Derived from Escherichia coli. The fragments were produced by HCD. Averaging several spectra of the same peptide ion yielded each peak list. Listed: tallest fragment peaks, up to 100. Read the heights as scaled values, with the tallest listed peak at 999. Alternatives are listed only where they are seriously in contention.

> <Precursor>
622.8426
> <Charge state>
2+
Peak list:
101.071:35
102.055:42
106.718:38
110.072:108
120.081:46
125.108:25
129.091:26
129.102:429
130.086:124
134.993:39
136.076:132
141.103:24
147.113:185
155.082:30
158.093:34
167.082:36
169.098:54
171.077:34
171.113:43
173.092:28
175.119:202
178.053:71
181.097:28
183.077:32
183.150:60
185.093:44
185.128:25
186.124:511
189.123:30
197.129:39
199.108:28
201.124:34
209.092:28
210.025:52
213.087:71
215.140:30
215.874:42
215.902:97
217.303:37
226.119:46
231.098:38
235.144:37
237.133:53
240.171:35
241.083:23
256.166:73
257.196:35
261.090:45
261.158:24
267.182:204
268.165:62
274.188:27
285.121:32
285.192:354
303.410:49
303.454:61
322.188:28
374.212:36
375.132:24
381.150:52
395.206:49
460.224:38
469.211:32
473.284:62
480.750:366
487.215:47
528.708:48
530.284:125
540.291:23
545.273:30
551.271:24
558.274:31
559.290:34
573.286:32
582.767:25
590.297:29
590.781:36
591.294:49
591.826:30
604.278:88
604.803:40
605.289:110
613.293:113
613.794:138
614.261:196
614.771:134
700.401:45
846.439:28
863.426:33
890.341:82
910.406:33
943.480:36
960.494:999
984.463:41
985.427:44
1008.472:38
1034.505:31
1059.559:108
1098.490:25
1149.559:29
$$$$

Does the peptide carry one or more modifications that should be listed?
Yes. On the peptide: dioxidation on M5.

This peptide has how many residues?
Peptide length = 11 residues.

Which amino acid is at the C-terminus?
R = arginine.

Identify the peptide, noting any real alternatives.
1. GKVPM[+31.9898]NIVAQR - firm, 99%

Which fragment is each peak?
960.494 (y(8)) | 186.124 (b(2)) | 480.750 (y(8)++) | 285.192 (b(3)) | 267.182 (b(3)-H2O) | 175.119 (y(1)) | 530.284 (y(9)++) | 1059.559 (y(9)) | 268.165 (b(3)-NH3) | 473.284 (y(4)) | 169.098 (b(2)-NH3) | 261.090 (internal-PM[+31.9898]) | 171.113 (internal-VA) | 197.129 (internal-VP) | 374.212 (y(3)) | 257.196 (a(3)) | 101.071 (imm. Q) | 158.093 (y(1)-NH3) | 545.273 (b(5)) | 375.132 (internal-PM[+31.9898]N)

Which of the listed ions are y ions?
y1, y3, y4, y8 and y9.